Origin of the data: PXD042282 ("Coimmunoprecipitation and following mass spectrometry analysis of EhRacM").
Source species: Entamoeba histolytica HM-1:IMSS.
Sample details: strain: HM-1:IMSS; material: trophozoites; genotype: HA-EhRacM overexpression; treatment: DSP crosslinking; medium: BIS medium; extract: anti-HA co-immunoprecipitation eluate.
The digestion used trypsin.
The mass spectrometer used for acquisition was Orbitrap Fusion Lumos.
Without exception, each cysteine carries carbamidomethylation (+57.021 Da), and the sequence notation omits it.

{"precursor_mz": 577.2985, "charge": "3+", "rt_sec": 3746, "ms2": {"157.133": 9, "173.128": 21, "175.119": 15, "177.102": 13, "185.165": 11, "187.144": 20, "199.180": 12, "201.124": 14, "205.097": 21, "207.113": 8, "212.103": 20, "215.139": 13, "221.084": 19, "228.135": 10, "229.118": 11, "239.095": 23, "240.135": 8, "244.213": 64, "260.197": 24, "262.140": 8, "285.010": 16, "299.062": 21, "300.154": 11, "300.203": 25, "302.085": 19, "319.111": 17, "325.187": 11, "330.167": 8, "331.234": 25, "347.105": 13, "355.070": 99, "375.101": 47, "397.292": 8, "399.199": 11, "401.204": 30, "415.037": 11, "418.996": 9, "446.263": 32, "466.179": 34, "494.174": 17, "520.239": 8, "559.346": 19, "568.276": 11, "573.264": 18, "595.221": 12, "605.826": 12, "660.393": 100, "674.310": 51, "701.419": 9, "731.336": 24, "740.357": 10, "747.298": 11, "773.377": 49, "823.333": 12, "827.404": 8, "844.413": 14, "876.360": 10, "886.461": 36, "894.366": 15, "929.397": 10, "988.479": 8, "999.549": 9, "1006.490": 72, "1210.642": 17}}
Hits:
1. FGSIDPNLLVTSSHDK (high, 99%)
Modified residues: none
Error: +3.1 ppm
Intensity explained: 22%
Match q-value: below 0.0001
From protein: Leucine-rich repeat and WD repeat-containing protein 1 (EHI_096600, C4LWH2)
Residues: 418-433
Neutral mass: 1728.874 Da
Residues whose order the peaks leave open: F1-G2, S3-D5, P6-N7, D15-K16
Peaks accounted for: y2 = 262.140, y3 = 399.199, y5 = 573.264, y6 = 674.310, y7 = 773.377, y8 = 886.461, y9 = 999.549, y11 = 1210.642, y11++ = 605.826, b2 = 205.097, b5 = 520.239, b7 = 731.336, b8 = 844.413, a2 = 177.102, int. PNL = 325.187